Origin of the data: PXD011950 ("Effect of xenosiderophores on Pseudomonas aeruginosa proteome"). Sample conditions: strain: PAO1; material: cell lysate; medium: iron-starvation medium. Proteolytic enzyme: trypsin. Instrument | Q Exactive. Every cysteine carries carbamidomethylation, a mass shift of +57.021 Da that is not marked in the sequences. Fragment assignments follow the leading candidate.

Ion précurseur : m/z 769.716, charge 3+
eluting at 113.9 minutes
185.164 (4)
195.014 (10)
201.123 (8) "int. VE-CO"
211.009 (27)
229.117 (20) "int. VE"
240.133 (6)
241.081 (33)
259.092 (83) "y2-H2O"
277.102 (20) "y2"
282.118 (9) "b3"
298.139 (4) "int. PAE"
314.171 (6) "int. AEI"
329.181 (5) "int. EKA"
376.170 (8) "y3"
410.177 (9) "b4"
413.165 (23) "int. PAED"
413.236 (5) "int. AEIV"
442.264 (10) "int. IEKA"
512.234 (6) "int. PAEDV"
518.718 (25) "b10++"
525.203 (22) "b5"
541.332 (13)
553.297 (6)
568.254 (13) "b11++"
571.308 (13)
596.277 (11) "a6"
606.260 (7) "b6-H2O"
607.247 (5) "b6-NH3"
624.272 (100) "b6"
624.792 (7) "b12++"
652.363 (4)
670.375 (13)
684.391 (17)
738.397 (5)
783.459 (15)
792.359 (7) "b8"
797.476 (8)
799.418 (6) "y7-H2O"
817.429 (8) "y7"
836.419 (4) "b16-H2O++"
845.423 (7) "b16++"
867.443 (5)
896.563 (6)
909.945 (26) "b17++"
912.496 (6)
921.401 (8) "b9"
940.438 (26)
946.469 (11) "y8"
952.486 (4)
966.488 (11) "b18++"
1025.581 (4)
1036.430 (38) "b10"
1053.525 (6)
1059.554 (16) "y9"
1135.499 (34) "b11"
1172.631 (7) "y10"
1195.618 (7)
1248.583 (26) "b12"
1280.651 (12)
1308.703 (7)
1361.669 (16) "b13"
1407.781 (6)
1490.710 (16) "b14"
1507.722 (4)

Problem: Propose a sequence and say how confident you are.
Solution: SGHQDVPAEDVIIEKAEIVEE 0.99

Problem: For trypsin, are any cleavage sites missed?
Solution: Cleavage was missed after K15, for a total of 1.

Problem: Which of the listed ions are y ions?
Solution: y2, y3, y7, y8, y9 and y10.